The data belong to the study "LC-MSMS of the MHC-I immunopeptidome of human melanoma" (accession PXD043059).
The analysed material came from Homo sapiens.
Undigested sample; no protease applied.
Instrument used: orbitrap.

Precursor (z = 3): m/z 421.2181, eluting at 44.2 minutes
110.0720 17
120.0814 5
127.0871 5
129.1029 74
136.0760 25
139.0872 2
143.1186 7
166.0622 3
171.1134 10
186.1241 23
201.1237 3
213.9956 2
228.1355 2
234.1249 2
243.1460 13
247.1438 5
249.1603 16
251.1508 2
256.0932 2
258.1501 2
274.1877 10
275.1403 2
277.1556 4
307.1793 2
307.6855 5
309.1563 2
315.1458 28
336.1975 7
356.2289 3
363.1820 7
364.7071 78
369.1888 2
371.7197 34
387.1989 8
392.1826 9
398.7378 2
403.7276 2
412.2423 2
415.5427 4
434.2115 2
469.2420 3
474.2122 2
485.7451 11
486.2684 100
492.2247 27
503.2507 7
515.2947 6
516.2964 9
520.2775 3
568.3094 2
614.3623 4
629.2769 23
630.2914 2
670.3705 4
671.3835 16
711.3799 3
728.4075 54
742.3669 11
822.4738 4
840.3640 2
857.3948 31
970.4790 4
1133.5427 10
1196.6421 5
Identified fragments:
y3 363.1820
y4 492.2247
y5++ 315.1458
y6 742.3669
y7 857.3948
y8 970.4790
y8++ 485.7451
y9 1133.5427
b4 520.2775
y4-H2O 474.2122
y7-NH3 840.3640
b2-NH3 275.1403
b4-NH3 503.2507
prec-NH3+++ 415.5427
int. YLD 392.1826
immonium H 110.0720
immonium Y 136.0760
ID: KYLDIHERMG (near certain)
Calculated monoisotopic mass: 1260.6285 Da
Precursor error: +3.1 ppm
Matched intensity: 26%
Backbone bonds with an ion: 7 of 9
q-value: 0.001
Protein: Mitochondrial import inner membrane translocase subunit Tim10 (TIMM10, P62072)
Protein positions: 57-66
Species: Homo sapiens
Order not shown by the fragments: R8-G10